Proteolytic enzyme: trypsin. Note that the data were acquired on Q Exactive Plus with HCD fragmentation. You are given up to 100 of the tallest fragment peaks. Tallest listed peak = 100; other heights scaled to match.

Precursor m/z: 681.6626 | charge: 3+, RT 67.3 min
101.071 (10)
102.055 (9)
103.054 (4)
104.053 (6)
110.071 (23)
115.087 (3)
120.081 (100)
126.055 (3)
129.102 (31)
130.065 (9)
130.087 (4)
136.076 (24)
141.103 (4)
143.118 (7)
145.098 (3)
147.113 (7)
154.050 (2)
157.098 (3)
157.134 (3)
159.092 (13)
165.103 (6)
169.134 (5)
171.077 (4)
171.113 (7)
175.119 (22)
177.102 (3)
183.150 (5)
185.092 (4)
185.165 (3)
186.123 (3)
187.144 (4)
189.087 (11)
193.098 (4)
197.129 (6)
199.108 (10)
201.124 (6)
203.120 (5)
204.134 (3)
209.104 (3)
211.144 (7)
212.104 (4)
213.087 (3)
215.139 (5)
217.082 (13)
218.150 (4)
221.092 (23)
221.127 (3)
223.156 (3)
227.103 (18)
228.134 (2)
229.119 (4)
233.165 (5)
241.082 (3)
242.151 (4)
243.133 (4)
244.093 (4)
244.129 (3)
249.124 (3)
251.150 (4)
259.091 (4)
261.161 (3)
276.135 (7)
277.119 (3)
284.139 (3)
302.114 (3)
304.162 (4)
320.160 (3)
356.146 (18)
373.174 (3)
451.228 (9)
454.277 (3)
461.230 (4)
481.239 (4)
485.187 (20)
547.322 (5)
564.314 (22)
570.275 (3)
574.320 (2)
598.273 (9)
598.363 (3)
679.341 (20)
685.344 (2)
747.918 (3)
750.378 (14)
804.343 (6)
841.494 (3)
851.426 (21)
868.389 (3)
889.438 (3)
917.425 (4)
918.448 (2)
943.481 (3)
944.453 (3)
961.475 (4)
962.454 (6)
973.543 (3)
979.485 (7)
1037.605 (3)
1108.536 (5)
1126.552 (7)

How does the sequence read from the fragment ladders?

Precursor record: m/z 681.6626 | charge 3+ | neutral mass 2041.966 Da.

We read the y series from the C-terminus, starting from water plus a proton (19.018):
y1 175.119: +156.101 = R
y2 304.162: +129.043 = E
y3 451.228: +147.066 = F
y4 564.314: +113.086 = L/I
y5 679.341: +115.027 = D
y6 750.378: +71.037 = A
y7 851.426: +101.048 = T
y8 979.485: +128.059 = Q
y9 1126.552: +147.067 = F
Between the last y ion and the whole peptide (MH+): 916.42 = residues left unassigned

Stepping through the b ions from the N-terminus, beginning from a proton (1.007):
b2 221.092: +220.085 = maybe G + Y; order not shown
b3 320.160: +99.068 = V
b? 804.343: +484.183 = residues left unassigned
b? 917.425: +113.082 = L/I

Sequence with mass gaps: [gap 220.085]V[gap 484.183]LFQTADLFER. L stands for leucine or isoleucine, which have the same mass.

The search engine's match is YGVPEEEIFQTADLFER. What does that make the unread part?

- YG: calculated 220.085, observed 220.085
- PEEE: calculated 484.181, observed 484.183
Total: 2041.963 Da calculated, 2041.966 Da from the precursor.

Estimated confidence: 99%
What each peak is: y1 +R (175.119) | y2 +E (304.162) | y3 +F (451.228) | y4 +L (564.314) | y5 +D (679.341) | y6 +A (750.378) | y7 +T (851.426) | y8 +Q (979.485) | y9 +F (1126.552) | b2 +YG (221.092) | b3 +V (320.160) | b7 (804.343) | b8 +I (917.425) | y8-H2O (961.475) | y8-NH3 (962.454) | y8-H2O^2 (481.239) | y9-H2O (1108.536) | a2 (193.098) | int(GV-CO) (129.102) | int(GV) (157.098) | int(VP-CO) (169.134) | int(VP) (197.129) | int(PE-CO) (199.108) | int(DL-CO) (201.124) | int(EI-CO) (215.139) | int(PE) (227.103) | int(DL) (229.119) | int(IF-CO) (233.165) | int(EE-H2O) (241.082) | int(EI) (243.133) | int(FE-CO) (249.124) | int(EE) (259.091) | int(IF) (261.161) | int(FQ) (276.135) | int(FE) (277.119) | int(PEE) (356.146) | int(PEEE) (485.187) | int(PEEEI) (598.273) | imm. Q (101.071) | imm. E (102.055) | imm. F (120.081) | imm. Y (136.076)